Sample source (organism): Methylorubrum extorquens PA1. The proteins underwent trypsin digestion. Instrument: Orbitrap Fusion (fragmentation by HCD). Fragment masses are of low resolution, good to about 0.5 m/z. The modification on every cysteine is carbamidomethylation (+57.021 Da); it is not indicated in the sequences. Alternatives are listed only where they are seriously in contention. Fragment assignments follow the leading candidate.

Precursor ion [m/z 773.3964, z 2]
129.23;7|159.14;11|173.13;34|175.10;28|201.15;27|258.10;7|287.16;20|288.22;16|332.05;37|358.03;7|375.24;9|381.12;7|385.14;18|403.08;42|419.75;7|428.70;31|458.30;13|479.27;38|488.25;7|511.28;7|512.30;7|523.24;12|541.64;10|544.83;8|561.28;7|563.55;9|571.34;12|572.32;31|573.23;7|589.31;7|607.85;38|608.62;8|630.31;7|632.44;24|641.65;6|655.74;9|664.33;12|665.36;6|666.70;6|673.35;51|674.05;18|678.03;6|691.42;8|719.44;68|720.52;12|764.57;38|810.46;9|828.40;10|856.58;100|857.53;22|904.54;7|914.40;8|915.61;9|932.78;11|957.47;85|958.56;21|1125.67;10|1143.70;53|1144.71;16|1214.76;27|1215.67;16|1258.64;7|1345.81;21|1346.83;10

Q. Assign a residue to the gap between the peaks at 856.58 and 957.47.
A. gap=100.89; residue=threonine (T); residue mass=101.05

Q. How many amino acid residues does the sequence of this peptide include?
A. 14 residues in total.

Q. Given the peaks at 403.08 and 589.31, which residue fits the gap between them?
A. A gap of 186.23 fits tryptophan (W), residue mass 186.08.

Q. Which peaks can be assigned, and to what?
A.
175.10 y1
488.25 y4
632.44 y6
719.44 y7
856.58 y8
428.70 y8++
957.47 y9
479.27 y9++
1143.70 y10
572.32 y10++
1214.76 y11
607.85 y11++
1345.81 y12
673.35 y12++
201.15 b2
332.05 b3
403.08 b4
589.31 b5
914.40 b8
1258.64 b12
419.75 y8-H2O++
1125.67 y10-H2O
563.55 y10-H2O++
385.14 b4-H2O
571.34 b5-H2O
173.13 a2
375.24 a4
561.28 a5
764.57 precursor-H2O++
159.14 immonium W
720.52 y7 isotope
857.53 y8 isotope
958.56 y9 isotope
1144.71 y10 isotope
1215.67 y11 isotope
1346.83 y12 isotope

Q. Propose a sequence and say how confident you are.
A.
- SIMAWTHSGSTVLR: 0.99

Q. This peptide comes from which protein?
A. Pyruvate kinase (pyk, A0A1S1P7P5), residues 372 to 385.

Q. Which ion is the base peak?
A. m/z 856.58 is due to y8, that is, the last 8 residues (HSGSTVLR), charge 1+.

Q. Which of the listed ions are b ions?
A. b2, b3, b4, b5, b8 and b12.

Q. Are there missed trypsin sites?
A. No.